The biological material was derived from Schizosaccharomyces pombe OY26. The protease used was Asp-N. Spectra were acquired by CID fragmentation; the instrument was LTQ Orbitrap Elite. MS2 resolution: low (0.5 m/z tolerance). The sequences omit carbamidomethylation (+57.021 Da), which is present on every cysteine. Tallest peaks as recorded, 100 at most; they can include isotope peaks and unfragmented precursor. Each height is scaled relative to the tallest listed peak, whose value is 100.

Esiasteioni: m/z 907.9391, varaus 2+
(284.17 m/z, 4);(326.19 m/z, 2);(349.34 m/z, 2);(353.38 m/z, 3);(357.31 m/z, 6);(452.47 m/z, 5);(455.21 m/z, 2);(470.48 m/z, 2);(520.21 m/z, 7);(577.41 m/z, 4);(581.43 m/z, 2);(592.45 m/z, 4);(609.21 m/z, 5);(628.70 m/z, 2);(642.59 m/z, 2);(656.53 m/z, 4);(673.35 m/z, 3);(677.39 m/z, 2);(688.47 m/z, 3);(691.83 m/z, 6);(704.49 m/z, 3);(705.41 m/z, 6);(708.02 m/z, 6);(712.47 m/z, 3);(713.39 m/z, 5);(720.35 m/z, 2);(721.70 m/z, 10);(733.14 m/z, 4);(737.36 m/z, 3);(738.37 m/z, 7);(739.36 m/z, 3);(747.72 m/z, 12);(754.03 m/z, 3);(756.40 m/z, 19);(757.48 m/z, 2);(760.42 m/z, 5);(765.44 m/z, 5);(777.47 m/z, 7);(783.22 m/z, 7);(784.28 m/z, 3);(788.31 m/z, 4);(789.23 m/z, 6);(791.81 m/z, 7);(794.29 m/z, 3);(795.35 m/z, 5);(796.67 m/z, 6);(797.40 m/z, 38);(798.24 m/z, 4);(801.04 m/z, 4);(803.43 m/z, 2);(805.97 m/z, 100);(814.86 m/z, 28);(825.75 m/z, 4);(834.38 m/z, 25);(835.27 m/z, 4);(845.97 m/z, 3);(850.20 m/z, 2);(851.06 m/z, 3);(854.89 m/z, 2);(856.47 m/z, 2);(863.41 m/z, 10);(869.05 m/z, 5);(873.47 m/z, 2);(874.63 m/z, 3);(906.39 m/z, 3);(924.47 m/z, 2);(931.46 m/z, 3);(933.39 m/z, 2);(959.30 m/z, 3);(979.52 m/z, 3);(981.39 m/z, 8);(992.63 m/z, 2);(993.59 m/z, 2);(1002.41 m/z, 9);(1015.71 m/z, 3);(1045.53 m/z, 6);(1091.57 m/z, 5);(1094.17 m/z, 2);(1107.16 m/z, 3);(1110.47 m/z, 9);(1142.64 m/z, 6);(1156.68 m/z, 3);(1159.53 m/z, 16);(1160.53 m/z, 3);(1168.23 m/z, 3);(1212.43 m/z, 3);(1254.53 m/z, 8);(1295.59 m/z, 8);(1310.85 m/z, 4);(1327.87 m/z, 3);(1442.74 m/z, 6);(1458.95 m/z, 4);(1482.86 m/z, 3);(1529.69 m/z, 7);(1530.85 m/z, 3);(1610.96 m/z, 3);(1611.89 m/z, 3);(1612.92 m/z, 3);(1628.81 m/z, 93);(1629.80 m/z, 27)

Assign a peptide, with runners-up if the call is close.
DIQYGKEPNNPWSVPA
How sure: confident, 99%
Close rivals: none found

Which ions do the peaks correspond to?
b14-H2O++: 805.97
b14: 1628.81
b14++: 814.86
b14 iso1: 1629.80
b7: 834.38
b13-H2O++: 756.40
b10: 1159.53
b15++: 863.41
y10: 1110.47
y9: 981.39
y12: 1295.59
b13: 1529.69
b4: 520.21
b6: 705.41
b12: 1442.74
b9: 1045.53
b7 iso1: 835.27
b10 iso1: 1160.53
b8: 931.46
b13 iso1: 1530.85
a6: 677.39

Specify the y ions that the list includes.
y9, y10 and y12.

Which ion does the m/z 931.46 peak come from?
The m/z 931.46 peak is b8, meaning the first 8 residues (DIQYGKEP), charge 1+.

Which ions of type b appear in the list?
b4, b6, b7, b8, b9, b10, b12, b13, b14 and b15.

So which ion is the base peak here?
Ion: b14-H2O++. m/z: 805.97. Corresponds to the first 14 residues (DIQYGKEPNNPWSV), charge 2+ after loss of water.